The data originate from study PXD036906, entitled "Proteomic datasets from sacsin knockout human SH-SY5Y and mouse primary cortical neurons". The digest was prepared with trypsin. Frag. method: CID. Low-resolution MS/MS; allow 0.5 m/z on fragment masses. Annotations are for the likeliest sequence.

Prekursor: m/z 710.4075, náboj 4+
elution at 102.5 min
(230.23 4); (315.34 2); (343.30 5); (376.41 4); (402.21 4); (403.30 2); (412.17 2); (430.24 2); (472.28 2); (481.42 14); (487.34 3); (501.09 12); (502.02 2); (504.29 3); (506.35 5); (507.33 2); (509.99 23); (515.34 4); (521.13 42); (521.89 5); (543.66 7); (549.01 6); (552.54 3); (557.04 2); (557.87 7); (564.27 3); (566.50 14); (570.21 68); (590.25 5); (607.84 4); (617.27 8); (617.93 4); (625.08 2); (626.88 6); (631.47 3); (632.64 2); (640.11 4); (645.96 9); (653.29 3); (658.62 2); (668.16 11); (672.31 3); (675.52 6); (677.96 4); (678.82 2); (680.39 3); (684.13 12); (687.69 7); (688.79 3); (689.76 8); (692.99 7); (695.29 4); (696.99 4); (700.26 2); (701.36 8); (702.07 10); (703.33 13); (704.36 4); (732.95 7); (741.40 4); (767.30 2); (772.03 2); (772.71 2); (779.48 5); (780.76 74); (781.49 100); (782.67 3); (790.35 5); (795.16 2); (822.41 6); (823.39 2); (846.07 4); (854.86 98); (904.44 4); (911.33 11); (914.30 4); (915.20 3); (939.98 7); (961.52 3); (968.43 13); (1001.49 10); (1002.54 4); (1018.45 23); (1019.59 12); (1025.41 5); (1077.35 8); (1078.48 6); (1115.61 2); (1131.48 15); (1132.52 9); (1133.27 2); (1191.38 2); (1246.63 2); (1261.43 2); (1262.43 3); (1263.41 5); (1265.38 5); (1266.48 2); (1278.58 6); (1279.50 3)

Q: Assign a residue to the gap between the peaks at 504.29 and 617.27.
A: The peaks are 112.98 apart, matching leucine or isoleucine (L/I) with residue mass 113.08.

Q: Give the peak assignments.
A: a2+ = 402.21, b2+ = 430.24, b7++ = 481.42, y2+ = 504.29, b8++ = 509.99, y11+++ = 521.13, b9++ = 566.50, y12+++ = 570.21, b3+ = 590.25, y3+ = 617.27, y15+++ = 645.96, y9++ = 668.16, b4+ = 703.33, b4+ 13C = 704.36, y11++ = 780.76, b5+ = 790.35, y12++ = 854.86, b6+ = 904.44, y13++ = 911.33, b7+ = 961.52, y15++ = 968.43, b8-NH3+ = 1001.49, b8-NH3+ 13C = 1002.54, b8+ = 1018.45, b8+ 13C = 1019.59, b9+ = 1131.48, b9+ 13C = 1132.52, b10+ = 1278.58, b10+ 13C = 1279.50

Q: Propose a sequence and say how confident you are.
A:
1. (+229.16)-SLC(+57.02)LSNGGIFPETHRPLLLQK(+229.16) (99%)